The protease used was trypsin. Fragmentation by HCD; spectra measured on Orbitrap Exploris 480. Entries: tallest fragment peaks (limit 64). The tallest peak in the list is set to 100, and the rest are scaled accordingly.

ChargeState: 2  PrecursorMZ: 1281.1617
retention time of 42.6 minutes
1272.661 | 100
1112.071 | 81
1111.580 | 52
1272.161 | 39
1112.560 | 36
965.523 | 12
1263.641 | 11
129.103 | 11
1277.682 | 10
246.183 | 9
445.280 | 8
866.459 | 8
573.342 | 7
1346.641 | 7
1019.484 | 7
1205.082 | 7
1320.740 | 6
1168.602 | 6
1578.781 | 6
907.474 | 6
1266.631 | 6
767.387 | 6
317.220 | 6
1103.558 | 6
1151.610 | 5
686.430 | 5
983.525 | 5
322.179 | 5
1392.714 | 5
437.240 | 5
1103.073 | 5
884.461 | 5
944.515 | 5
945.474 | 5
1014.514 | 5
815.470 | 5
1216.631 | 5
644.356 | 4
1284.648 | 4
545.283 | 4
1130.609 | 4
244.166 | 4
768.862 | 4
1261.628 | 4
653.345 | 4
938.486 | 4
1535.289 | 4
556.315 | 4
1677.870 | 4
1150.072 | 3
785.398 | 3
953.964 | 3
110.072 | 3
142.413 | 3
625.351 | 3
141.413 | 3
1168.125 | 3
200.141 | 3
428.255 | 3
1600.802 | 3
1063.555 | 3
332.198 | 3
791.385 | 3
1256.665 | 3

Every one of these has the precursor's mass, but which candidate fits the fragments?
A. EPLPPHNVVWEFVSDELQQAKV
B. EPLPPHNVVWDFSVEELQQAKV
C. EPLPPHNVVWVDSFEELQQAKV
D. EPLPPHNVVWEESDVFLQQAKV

Pick B, EPLPPHNVVWDFSVEELQQAKV.

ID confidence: 0.99
Annotated peaks:
* 246.183 = y2+
* 317.220 = y3+
* 445.280 = y4+
* 573.342 = y5+
* 686.430 = y6+
* 815.470 = y7+
* 944.515 = y8+
* 1130.609 = y10+
* 1277.682 = y11+
* 1392.714 = y12+
* 1578.781 = y13+
* 1677.870 = y14+
* 1014.514 = y17++
* 1111.580 = y19++
* 1168.125 = y20++
* 1216.631 = y21++
* 437.240 = b4+
* 785.398 = b7+
* 884.461 = b8+
* 983.525 = b9+
* 1284.648 = b11+
* 428.255 = y4-NH3+
* 556.315 = y5-NH3+
* 1103.073 = y19-NH3++
* 322.179 = b3-H2O+
* 653.345 = b6-H2O+
* 767.387 = b7-H2O+
* 866.459 = b8-H2O+
* 965.523 = b9-H2O+
* 1151.610 = b10-H2O+
* 1266.631 = b11-H2O+
* 1600.802 = b14-NH3+
* 1150.072 = b20-NH3++
* 1272.161 = precursor-H2O++
* 1272.661 = precursor-NH3++
* 200.141 = int(AK)
* 545.283 = int(PPHNV)
* 644.356 = int(PPHNVV)
* 110.072 = imm(H)